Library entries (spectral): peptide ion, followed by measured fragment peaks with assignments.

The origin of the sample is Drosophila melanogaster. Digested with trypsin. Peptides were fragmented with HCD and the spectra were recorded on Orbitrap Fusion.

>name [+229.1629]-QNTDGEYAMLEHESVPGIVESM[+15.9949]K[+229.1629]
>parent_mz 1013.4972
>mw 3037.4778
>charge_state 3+
          mass  rel. int. [%]     Annotation
============================================
       136.075             19          imm Y
       155.081              6        int. PG
       221.103              7
       230.170             28      whole tag
       239.113              6     int. EH-28
       249.097             10     int. EH-18
       267.108             24        int. EH
       268.165              7       int. PGI
       301.243              4
       318.119              5
       330.233              4             a1
       336.129             12    int. HES-18
       354.140              7       int. HES
       358.228             10             b1
       367.233              4      int. VPGI
       376.275             16             y1
       396.150              6       int. EHE
       433.296              4
       435.197              5
       437.708              5
       454.260              4          b2-18
       459.311             11          y2-64
       465.172              5
       472.270              6             b2
       519.239             13
       546.343             24          y3-64
       554.757             20
       573.318              5             b3
       610.342              9             y3
       675.386             18          y4-64
       688.344             32             b4
       739.384              6             y4
       745.366              8             b5
       774.454             17          y5-64
       809.870             12         b12^2+
       810.372             15 b12^2+ isotope
       838.453              5             y5
       846.415              6             a6
       860.394              4
       860.895              5
       874.408             55             b6
       874.893             20
       887.539              4          y6-64
       908.902             22      b14-18^2+
       909.403             28 b14-18^2+ isotope
       917.907             10         b14^2+
       918.409             13 b14^2+ isotope
       944.560              8          y7-64
       958.938              5
      1009.476              5             a7
      1023.601              4
      1037.471             27             b7
      1041.611            100          y8-64
      1080.514              5             a8
      1105.609             28             y8
      1108.507             50             b8
      1140.680              6          y9-64
      1211.553              4             a9
      1227.711             10         y10-64
      1239.548             37             b9
      1352.631             18            b10
      1356.753              4         y11-64
      1453.681              4            a11
      1481.674             34            b11
How sure: high